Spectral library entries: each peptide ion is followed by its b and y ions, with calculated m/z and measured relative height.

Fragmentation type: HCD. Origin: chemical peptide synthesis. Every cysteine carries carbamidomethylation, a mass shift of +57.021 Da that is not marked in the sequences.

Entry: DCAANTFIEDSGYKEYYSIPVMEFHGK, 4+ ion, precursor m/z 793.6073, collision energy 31
```
147.113	6 <y1>
204.134	4 <y2>
276.065	26 <b2>
283.143	1 <y7^3>
341.193	12 <y3>
347.102	25 <b3>
418.139	7 <b4>
472.737	52 <y8^2>
488.262	8 <y4>
529.279	4 <y9^2>
532.182	1 <b5>
617.304	10 <y5>
633.230	7 <b6>
748.345	34 <y6>
780.298	2 <b7>
847.413	14 <y7>
851.357	2 <b15^2>
944.466	100 <y8>
1017.985	2 <y17^2>
1144.582	6 <y10>
1196.562	2 <y20^2>
```

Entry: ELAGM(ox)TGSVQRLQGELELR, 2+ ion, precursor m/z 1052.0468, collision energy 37
```
175.119	66 <y1>
243.134	31 <b2>
288.203	100 <y2>
371.193	3 <b4>
417.246	9 <y3>
530.330	30 <y4>
621.352	3 <y10^2>
659.372	3 <y5>
670.886	3 <y11^2>
716.394	21 <y6>
742.913	56 <y13^2>
793.436	18 <y14^2>
844.452	14 <y7>
957.536	29 <y8>
```

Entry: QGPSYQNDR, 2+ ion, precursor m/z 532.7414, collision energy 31
```
175.119	19 <y1>
186.087	12 <b2>
283.140	6 <b3>
290.146	8 <y2>
404.189	31 <y3>
440.201	72 <y7^2>
468.712	10 <y8^2>
532.247	100 <y4>
695.311	33 <y5>
782.343	21 <y6>
879.396	38 <y7>
936.417	14 <y8>
```

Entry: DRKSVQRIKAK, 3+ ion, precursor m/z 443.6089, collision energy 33
```
147.113	100 <y1>
218.150	15 <y2>
435.749	21 <b7^2>
529.346	8 <y9^2>
556.338	69 <b9^2>
591.857	70 <b10^2>
```